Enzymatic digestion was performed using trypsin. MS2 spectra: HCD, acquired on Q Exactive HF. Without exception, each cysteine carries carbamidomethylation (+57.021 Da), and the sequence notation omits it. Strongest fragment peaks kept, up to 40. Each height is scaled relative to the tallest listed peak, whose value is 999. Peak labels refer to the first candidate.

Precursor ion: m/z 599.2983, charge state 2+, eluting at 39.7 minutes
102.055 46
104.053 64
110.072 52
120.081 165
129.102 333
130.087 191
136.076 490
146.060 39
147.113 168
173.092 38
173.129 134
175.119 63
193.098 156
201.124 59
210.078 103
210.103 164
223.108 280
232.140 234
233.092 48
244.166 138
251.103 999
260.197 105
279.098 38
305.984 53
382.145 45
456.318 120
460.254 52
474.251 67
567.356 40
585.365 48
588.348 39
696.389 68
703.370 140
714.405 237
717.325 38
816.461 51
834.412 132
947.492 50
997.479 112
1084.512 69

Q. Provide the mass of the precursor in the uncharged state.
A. Neutral mass = 2 × (m/z − 1.00728) = 1196.582 Da.

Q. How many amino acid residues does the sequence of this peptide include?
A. Residue count: 10.

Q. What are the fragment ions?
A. 175.12 [y1 +R], 232.14 [y2 +G], 460.25 [y4 +LN(deam)], 588.35 [y5 +K], 703.37 [y6 +D], 816.46 [y7 +I], 947.49 [y8 +M], 474.25 [y8++], 251.10 [b2 +SY], 382.15 [b3 +M], 233.09 [b2-H2O], 834.41 [b7-NH3], 223.11 [a2], 104.05 [M immonium], 136.08 [Y immonium]

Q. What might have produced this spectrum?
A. {"SYMIDKLN(deam)GR": "95%"}

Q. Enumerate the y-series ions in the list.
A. y1, y2, y4, y5, y6, y7 and y8.